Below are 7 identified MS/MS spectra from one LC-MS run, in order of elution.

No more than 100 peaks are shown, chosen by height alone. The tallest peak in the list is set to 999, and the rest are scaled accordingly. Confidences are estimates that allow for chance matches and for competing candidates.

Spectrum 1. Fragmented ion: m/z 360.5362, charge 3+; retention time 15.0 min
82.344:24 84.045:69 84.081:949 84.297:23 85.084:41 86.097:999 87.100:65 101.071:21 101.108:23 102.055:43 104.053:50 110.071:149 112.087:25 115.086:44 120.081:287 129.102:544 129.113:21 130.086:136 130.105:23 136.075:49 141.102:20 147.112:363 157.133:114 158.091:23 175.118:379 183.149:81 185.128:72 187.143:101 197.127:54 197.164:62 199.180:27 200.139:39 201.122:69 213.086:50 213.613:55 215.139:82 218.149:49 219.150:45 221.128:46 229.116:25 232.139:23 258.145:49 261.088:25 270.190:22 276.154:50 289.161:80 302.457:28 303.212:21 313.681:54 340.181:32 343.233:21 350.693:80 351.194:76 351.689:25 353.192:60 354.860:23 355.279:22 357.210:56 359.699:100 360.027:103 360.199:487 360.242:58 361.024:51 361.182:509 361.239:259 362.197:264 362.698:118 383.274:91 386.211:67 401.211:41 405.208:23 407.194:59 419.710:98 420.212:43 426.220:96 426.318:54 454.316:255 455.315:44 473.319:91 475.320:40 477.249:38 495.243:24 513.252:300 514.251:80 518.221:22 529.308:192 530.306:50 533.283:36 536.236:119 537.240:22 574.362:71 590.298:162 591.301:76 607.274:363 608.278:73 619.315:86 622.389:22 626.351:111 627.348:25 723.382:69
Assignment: KIDPLSHNR (0.99)
Formula: C46H78N16O14
Calculated monoisotopic mass: 1078.5883 Da
Precursor error: -1.5 ppm
Intensity explained: 37%
Bonds covered: 6 of 8
Identified fragments: y1 (175.118); y2 (289.161); y3 (426.220); y3^2 (213.613); y4 (513.252); y6 (723.382); y6^2 (362.197); y7^2 (419.710); b3 (357.210); y1-17 (158.091); y4-18 (495.243); y6-18^2 (353.192); b3-17 (340.181); a1 (101.108); prec-17^3 (354.860); imm(K-17) (84.081); imm(L/I) (86.097); imm(H) (110.071); imm(R-17) (112.087); imm(R) (129.113); imm(K-17) 13C (85.084); imm(L/I) 13C (87.100); y6^2 13C (362.698); y7^2 13C (420.212); y4 13C (514.251)

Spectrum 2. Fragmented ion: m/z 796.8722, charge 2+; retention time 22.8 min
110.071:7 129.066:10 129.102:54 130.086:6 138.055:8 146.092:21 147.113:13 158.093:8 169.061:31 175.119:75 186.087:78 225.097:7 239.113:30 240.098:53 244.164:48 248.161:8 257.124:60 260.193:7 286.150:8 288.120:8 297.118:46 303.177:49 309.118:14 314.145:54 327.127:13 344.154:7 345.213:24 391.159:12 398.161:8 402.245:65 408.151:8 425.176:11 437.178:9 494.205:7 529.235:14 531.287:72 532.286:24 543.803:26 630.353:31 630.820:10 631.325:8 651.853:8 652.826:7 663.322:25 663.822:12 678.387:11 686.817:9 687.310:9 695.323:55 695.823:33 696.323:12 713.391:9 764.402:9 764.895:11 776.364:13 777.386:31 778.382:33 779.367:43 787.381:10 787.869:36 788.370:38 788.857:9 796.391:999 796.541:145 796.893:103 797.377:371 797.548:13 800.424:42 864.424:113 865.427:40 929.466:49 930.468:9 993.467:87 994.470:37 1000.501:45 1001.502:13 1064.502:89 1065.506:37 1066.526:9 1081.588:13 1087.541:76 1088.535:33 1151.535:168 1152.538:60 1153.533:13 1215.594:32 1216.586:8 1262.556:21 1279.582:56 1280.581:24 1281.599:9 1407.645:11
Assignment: GQQQSAESM[Oxidation]VEVQR (0.99)
Formula: C62H105N21O26S
Calculated monoisotopic mass: 1591.7260 Da
Precursor error: +2.4 ppm
Intensity explained: 45%
Bonds covered: 12 of 13
Identified fragments: y1 (175.119); y2 (303.177); y3 (402.245); y4 (531.287); y5 (630.353); y6 (777.386); y7 (864.424); y8 (993.467); y9 (1064.502); y10 (1151.535); y11 (1279.582); y12 (1407.645); b2 (186.087); b3 (314.145); b5 (529.235); y6-64 (713.391); y7-64 (800.424); y8-64 (929.466); y9-64 (1000.501); y10-64 (1087.541); y11-64 (1215.594); y11-17 (1262.556); y12-18^2 (695.323); b2-17 (169.061); b3-17 (297.118); b4-17 (425.176); a2 (158.093); a3 (286.150); prec-18^2 (787.869); internal-QQ (257.124); internal-SAE (288.120); internal-QQS (344.154); y4 13C (532.286); y12-18^2 13C (695.823); y12-18^2 13C2 (696.323); prec-18^2 13C (788.370); y7 13C (865.427); y8-64 13C (930.468); y8 13C (994.470); y9-64 13C (1001.502); y9 13C (1065.506); y10-64 13C (1088.535); y10 13C (1152.538); y10 13C2 (1153.533); y11 13C (1280.581)

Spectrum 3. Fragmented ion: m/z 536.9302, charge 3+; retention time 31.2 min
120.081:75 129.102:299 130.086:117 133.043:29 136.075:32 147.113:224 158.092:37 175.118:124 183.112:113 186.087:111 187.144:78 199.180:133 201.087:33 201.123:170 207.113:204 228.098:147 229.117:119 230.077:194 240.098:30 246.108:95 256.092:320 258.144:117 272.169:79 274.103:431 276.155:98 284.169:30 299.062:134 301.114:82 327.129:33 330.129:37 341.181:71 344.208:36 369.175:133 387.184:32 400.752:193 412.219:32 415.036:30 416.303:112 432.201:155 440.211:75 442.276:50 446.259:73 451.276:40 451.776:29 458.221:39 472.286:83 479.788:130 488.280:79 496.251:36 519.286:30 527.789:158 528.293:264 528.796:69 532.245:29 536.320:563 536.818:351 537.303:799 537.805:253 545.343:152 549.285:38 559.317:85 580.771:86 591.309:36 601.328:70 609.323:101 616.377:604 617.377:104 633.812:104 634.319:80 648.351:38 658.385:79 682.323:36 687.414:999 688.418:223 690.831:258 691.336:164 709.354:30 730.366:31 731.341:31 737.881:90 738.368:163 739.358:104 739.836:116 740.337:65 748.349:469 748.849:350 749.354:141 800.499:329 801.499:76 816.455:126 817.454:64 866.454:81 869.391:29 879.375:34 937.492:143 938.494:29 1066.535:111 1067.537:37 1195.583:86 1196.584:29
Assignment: IDNAEEAKEYGIEK (0.99)
Formula: C69H109N17O27
Calculated monoisotopic mass: 1607.7679 Da
Precursor error: +0.6 ppm
Intensity explained: 29%
Bonds covered: 12 of 13
Identified fragments: y1 (147.113); y2 (276.155); y4 (446.259); y5 (609.323); y6 (738.368); y7 (866.454); y8 (937.492); y9 (1066.535); y10 (1195.583); y11^2 (633.812); y12^2 (690.831); y13^2 (748.349); b2 (229.117); y1-18 (129.102); y1-17 (130.086); y2-18 (258.144); y5-18 (591.309); y12-17^2 (682.323); y13-17^2 (739.836); a2 (201.123); internal-DNA (301.114); internal-AEE (330.129); imm(Y) (136.075); y11^2 13C (634.319); y12^2 13C (691.336); y13-17^2 13C (740.337); y13^2 13C (748.849); y13^2 13C2 (749.354); y8 13C (938.494); y9 13C (1067.537); y10 13C (1196.584)
Another precursor seems to contribute: DGTLAAELRK (2+, m/z 537.30): b3 (274.103); b4 (387.184); b5 (458.221); y5 (616.377); y6 (687.414); y7 (800.499)

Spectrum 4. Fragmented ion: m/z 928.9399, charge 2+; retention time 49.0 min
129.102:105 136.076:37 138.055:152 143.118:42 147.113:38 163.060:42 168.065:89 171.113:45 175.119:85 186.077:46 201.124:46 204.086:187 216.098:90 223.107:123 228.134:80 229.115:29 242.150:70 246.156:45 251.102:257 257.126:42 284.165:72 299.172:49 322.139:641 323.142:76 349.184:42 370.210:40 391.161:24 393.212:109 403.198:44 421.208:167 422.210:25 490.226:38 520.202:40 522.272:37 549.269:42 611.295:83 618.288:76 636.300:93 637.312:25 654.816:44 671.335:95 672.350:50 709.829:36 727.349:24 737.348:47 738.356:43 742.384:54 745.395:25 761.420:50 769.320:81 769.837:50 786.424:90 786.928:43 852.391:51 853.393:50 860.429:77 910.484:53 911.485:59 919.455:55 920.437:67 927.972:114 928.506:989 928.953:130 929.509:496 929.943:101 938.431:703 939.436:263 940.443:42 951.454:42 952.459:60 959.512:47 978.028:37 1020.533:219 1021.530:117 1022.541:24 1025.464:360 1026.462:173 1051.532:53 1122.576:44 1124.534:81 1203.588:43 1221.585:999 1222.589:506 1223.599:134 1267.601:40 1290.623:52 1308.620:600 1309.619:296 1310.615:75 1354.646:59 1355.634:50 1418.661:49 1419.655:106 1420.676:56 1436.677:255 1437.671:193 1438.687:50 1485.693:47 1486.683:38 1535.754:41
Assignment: SYAVQSPVSPGGSSGFSSR (0.99)
Formula: C79H121N23O29
Calculated monoisotopic mass: 1855.8701 Da
Precursor error: -2.6 ppm
Intensity explained: 60%
Bonds covered: 10 of 18
Identified fragments: y1 (175.119); y3 (349.184); y10 (938.431); y11 (1025.464); y12 (1124.534); y13 (1221.585); y13^2 (611.295); y14 (1308.620); y14^2 (654.816); y15 (1436.677); y16 (1535.754); b2 (251.102); b3 (322.139); b4 (421.208); b5 (549.269); b6 (636.300); b9 (919.455); y13-18 (1203.588); y15-18 (1418.661); y15-17 (1419.655); y15-18^2 (709.829); b4-18 (403.198); b6-18 (618.288); a2 (223.107); a4 (393.212); prec-17^2 (920.437); internal-AV-28 (143.118); internal-AV (171.113); internal-QS (216.098); internal-VQ (228.134); internal-AVQ (299.172); imm(Y) (136.076); b3 13C (323.142); b4 13C (422.210); y10 13C (939.436); y10 13C2 (940.443); y11 13C (1026.462); y13 13C (1222.589); y13 13C2 (1223.599); y14 13C (1309.619); y14 13C2 (1310.615); y15 13C (1437.671)

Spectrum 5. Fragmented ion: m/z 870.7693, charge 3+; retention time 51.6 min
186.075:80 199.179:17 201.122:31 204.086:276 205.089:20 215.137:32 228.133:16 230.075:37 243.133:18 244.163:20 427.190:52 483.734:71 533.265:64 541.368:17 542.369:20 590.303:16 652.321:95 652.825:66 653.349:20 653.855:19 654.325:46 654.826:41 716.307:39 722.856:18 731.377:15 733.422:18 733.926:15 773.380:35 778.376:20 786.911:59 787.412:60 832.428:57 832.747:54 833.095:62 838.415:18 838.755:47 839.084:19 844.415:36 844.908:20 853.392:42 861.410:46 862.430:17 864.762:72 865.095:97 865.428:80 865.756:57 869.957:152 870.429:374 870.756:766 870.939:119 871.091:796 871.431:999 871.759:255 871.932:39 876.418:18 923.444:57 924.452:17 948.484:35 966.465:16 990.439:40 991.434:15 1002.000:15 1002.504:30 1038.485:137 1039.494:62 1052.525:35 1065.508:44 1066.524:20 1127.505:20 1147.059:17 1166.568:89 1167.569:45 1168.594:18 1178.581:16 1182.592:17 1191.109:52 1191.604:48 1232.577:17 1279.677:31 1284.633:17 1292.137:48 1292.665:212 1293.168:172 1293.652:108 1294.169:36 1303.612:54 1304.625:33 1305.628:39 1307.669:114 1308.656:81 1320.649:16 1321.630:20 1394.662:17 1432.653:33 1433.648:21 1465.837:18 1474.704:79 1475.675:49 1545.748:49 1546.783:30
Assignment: DRDSLEHLVLEHKDYEQSLQR (0.99)
Formula: C111H176N34O39
Calculated monoisotopic mass: 2609.2834 Da
Precursor error: +1.0 ppm
Intensity explained: 60%
Bonds covered: 9 of 20
Identified fragments: y7 (923.444); y8 (1038.485); y9 (1166.568); y10 (1303.612); y10^2 (652.321); y11 (1432.653); y12 (1545.748); y12^2 (773.380); b6 (716.307); b7 (853.392); b7^2 (427.190); b8 (966.465); b8^2 (483.734); b9 (1065.508); b9^2 (533.265); b11 (1307.669); b11^2 (654.325); b12^2 (722.856); b13^2 (786.911); b14^2 (844.415); b13-17^2 (778.376); prec-18^3 (864.762); prec^3 (870.756); y10^2 13C (652.825); b11^2 13C (654.826); b13^2 13C (787.412); prec-18^3 13C (865.095); prec-18^3 13C2 (865.428); prec-18^3 13C3 (865.756); prec^3 13C (871.091); prec^3 13C2 (871.431); prec^3 13C3 (871.759); y7 13C (924.452); y8 13C (1039.494); y9 13C (1167.569); y10 13C (1304.625); y10 13C2 (1305.628); y11 13C (1433.648)

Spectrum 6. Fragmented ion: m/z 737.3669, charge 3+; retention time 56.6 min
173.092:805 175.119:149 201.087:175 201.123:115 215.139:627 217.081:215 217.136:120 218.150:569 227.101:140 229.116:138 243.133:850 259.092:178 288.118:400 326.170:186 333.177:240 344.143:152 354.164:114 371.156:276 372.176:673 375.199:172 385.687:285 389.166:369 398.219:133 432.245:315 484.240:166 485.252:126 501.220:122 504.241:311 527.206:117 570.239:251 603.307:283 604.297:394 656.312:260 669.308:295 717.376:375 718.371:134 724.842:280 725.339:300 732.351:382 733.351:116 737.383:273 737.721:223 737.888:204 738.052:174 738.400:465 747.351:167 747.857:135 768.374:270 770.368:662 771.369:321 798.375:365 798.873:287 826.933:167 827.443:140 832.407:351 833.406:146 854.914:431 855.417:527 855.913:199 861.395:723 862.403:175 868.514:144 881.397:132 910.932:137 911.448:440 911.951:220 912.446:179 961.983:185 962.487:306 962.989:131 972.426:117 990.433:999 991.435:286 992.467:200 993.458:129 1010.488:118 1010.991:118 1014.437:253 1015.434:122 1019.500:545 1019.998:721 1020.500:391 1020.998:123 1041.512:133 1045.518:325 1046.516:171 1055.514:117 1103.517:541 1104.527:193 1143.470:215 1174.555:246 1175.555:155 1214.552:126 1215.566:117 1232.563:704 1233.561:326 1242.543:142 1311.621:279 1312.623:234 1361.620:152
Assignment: TADTILFHHEGGVDIGDVDAK (0.90)
Formula: C96H148N26O34
Calculated monoisotopic mass: 2209.0651 Da
Precursor error: +6.2 ppm
Intensity explained: 45%
Bonds covered: 15 of 20
Identified fragments: y2 (218.150); y3 (333.177); y4 (432.245); y6 (604.297); y7 (717.376); y8 (832.407); y11 (1045.518); y12 (1174.555); y13 (1311.621); y13^2 (656.312); y14^2 (724.842); y15^2 (798.375); y16^2 (854.914); y17^2 (911.448); y18^2 (961.983); y19^2 (1019.500); b2 (173.092); b3 (288.118); b4 (389.166); b14^2 (747.351); y2-17 (201.123); y19-18^2 (1010.488); b4-18 (371.156); b5-18 (484.240); internal-LFH (398.219); y14^2 13C (725.339); b14^2 13C (747.857); y15^2 13C (798.873); y8 13C (833.406); y16^2 13C (855.417); y16^2 13C2 (855.913); y17^2 13C (911.951); y17^2 13C2 (912.446); y18^2 13C (962.487); y18^2 13C2 (962.989); y19-18^2 13C (1010.991); y19^2 13C (1019.998); y19^2 13C2 (1020.500); y19^2 13C3 (1020.998); y11 13C (1046.516); y12 13C (1175.555); y13 13C (1312.623)
Another precursor seems to contribute: IEELEEEVEAER (2+, m/z 737.85): y1 (175.119); b2 (243.133); b3 (372.176); y3 (375.199); y4 (504.241); y5 (603.307); y6 (732.351); y7 (861.395); y8 (990.433); y9 (1103.517); y10 (1232.563)

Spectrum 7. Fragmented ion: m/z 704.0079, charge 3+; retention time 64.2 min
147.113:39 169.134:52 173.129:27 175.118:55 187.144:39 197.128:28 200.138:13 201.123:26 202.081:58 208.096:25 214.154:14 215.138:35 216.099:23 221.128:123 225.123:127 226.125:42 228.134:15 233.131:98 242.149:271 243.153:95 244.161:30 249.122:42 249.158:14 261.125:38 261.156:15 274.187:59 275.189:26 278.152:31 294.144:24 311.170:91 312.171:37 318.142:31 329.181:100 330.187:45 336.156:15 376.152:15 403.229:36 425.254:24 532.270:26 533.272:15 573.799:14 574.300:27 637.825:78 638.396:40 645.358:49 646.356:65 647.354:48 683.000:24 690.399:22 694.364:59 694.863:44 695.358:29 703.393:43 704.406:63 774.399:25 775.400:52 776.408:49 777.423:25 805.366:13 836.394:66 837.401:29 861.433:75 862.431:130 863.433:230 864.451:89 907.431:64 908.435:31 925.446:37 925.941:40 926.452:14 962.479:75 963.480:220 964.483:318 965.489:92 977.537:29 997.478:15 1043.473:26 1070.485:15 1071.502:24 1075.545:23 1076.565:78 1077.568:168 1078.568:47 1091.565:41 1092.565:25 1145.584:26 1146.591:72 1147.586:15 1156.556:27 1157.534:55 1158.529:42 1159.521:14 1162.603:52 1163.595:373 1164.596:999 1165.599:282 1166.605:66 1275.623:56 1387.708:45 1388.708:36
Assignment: M[Oxidation]LDTM[Oxidation]VPAKDIEDVEIMK (0.90)
Formula: C89H152N20O32S3
Calculated monoisotopic mass: 2109.0044 Da
Precursor error: -1.2 ppm
Intensity explained: 11%
Bonds covered: 6 of 17
Identified fragments: y1 (147.113); y2 (278.152); y7 (863.433); y12 (1387.708); y12^2 (694.364); y16^2 (925.446); b2 (261.125); b3 (376.152); b2-64 (197.128); a2 (233.131); y12^2 13C (694.863); y12^2 13C2 (695.358); y16^2 13C (925.941); y12 13C (1388.708)

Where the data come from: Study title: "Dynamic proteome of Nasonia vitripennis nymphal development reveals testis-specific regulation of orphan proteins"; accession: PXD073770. Material from Nasonia vitripennis was analysed. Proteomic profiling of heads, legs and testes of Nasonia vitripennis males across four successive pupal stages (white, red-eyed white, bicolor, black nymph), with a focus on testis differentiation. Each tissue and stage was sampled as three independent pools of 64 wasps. The digest was prepared with trypsin. MS instrument: Q Exactive HF.